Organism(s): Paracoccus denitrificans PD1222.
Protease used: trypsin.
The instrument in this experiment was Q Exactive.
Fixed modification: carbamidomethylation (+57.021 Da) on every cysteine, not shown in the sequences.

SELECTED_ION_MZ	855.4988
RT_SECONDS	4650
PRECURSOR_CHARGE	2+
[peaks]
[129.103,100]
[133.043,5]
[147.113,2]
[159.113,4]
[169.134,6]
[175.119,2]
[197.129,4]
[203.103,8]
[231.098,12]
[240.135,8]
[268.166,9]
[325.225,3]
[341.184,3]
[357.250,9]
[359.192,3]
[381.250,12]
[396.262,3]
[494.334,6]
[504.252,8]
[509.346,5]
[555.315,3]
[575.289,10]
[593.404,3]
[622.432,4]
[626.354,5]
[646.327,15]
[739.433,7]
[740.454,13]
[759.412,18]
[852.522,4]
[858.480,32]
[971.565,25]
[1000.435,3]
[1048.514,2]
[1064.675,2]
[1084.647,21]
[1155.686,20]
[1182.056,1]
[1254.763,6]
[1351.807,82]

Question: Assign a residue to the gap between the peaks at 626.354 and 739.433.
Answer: The residue mass of leucine or isoleucine (L/I) is 113.084, which matches the gap of 113.079.

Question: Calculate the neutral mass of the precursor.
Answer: M = (m/z − 1.00728) × 2 = 1708.983 Da.

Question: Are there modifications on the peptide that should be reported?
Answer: No, nothing to report.

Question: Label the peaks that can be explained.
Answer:
169.13	internal PV-CO
175.12	y1
197.13	internal PV
203.10	a2
231.10	b2
268.17	internal PVA
325.23	internal KPV
341.18	b3-H2O
359.19	b3
381.25	internal PVAL
396.26	internal KPVA
494.33	internal PVALI
504.25	y5
555.32	b5
575.29	y6
593.40	internal PVALIV
626.35	b6
646.33	y7
739.43	b7
740.45	y15++
759.41	y8
852.52	b8
858.48	y9
971.57	y10
1064.68	b10
1084.65	y11
1155.69	y12
1254.76	y13
1351.81	y14

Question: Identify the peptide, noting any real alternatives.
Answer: TEKPVALIVLAAGQGSR (99%)

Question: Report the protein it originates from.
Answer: Bifunctional protein GlmU (glmU, A1AZN6), residues 2 to 18.